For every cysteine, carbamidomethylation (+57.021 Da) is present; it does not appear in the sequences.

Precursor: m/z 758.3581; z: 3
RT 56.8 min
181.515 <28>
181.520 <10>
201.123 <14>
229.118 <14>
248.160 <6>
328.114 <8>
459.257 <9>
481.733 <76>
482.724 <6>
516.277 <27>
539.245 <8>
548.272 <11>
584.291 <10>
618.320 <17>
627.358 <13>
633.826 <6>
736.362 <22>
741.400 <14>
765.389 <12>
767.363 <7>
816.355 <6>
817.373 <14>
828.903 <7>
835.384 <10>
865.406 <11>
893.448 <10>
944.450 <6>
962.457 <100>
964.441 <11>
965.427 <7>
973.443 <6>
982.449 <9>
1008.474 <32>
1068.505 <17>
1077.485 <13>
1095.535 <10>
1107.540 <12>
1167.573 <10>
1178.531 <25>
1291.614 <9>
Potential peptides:
#1 EVVYENTFITDPEGYGPNTK (confidence 0.99)
Molecular formula: C102H149N23O36
Monoisotopic mass: 2272.0536 Da
Explained intensity: 63%
Cleavages seen: 12 of 19
Protein match: Mr19,000 outer arm dynein light chain (CHLRE_12g527750v5, O04355)
Protein positions: 13-32
Observed mass: 2272.052 Da
Order not fixed by the main ion series: E1-V2, Y4-T7, G14-Y15, P17-N18, T19-K20
Ion assignments:
- y2 +TK, 248.160
- y4 +PN, 459.257
- y5 +G, 516.277
- y7 +GY, 736.362
- y8 +E, 865.406
- y9 +P, 962.457
- y9²⁺, 481.733
- y10 +D, 1077.485
- y10²⁺, 539.245
- y11 +T, 1178.531
- y12 +I, 1291.614
- y17²⁺, 973.443
- b2 +EV, 229.118
- b7, 835.384
- b8 +F, 982.449
- b9 +I, 1095.535
- y9-H2O, 944.450
- b7-H2O, 817.373
- b8-H2O, 964.441
- b8-NH3, 965.427
- a2, 201.123

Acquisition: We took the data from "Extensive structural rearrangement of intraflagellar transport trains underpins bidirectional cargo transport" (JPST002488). The origin of the sample is Chlamydomonas reinhardtii. Conditions of this sample: strain: CC-4422 (dhc1b-3, mt+); genotype: dhc1b-3 temperature-sensitive dynein-2 heavy chain mutant; material: cilia; treatment: 34 °C for 10 hours, in situ DSSO cross-linking; medium: Tris-acetate-phosphate (TAP); extract: DSSO cross-linked peptides, size exclusion chromatography fraction; fraction: SEC C4. Proteolysis: trypsin. Note that the instrument was Orbitrap Eclipse.